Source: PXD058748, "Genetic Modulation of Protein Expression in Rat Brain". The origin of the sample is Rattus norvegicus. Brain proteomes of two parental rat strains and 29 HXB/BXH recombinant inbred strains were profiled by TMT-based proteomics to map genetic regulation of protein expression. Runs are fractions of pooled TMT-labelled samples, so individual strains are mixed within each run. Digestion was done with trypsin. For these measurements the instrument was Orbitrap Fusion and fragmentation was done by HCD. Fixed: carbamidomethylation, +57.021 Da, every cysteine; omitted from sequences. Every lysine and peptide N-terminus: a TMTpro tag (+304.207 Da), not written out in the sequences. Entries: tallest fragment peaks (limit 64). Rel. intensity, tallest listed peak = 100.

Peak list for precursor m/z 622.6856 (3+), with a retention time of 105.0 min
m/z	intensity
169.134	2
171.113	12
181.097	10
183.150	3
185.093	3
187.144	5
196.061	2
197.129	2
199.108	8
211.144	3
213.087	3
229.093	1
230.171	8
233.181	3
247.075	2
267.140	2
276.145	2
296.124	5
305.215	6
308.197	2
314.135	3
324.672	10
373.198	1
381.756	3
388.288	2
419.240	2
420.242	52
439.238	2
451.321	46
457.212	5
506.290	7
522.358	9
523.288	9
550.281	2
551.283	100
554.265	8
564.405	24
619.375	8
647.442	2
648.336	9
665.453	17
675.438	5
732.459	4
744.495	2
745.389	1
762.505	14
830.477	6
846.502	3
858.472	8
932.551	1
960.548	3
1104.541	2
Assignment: DMPPLMDPTLK (confidence 99%)
Formula: C71[13C]14H142N14[15N]4O23S2
Mass error: +3.3 ppm
Share of listed intensity explained: 82%
Backbone bonds with an ion: 9 of 10
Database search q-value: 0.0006
From protein: glutathione transferase (Gstt3, A0A8I6GKZ0)
Location: 276-286
Species: Rattus norvegicus
Observed mass: 1865.035 Da
Marked peaks:
ion	m/z
y1	451.321
y2	564.405
y3	665.453
y4	762.505
y4^2	381.756
b1	420.242
b2	551.283
b3	648.336
b4	745.389
b5	858.472
b7	1104.541
y3-18	647.442
y4-18	744.495
a2	523.288
a5	830.477
internal PT-28	171.113
internal PT-18	181.097
internal PL-28	183.150
internal DP-28	185.093
internal PT	199.108
internal PL	211.144
internal DP	213.087
internal MD	247.075
internal DPT-18	296.124
internal PPL	308.197
internal DPT	314.135
internal MPPL	439.238
internal PLMD	457.212
internal PPLMD	554.265
tag ion	305.215